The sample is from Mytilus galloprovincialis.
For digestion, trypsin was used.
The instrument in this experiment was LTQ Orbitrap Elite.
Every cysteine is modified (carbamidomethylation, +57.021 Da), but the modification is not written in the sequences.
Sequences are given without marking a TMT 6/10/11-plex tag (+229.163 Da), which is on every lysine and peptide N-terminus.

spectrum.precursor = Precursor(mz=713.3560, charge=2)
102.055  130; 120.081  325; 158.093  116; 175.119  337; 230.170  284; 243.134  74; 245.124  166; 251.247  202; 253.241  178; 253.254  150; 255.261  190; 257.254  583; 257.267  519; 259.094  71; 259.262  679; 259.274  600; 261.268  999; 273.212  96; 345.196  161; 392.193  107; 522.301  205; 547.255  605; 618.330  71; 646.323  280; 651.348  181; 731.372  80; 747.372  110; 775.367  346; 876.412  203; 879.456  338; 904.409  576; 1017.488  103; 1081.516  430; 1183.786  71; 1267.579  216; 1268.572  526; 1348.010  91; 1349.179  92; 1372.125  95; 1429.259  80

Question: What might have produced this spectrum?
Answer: DSDVEELFSR
Conf.: 0.99

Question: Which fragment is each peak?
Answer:
175.119 → y1
522.301 → y4
651.348 → y5
879.456 → y7
1081.516 → y9
345.196 → b1
547.255 → b3
646.323 → b4
775.367 → b5
904.409 → b6
1017.488 → b7
158.093 → y1-NH3
245.124 → y2-NH3
392.193 → y3-NH3
618.330 → a4
747.372 → a5
876.412 → a6
243.134 → internal-EL
259.094 → internal-EE
102.055 → imm E
120.081 → imm F
230.170 → tag ion

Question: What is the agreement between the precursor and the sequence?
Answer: Theoretical m/z 713.3566; mass error -0.8 ppm.

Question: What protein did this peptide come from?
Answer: Dehydrogenase/reductase SDR family member 1 (MGAL_10B047795, A0A8B6FPS0), residues 77 to 86.

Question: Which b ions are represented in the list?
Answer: b1, b3, b4, b5, b6 and b7.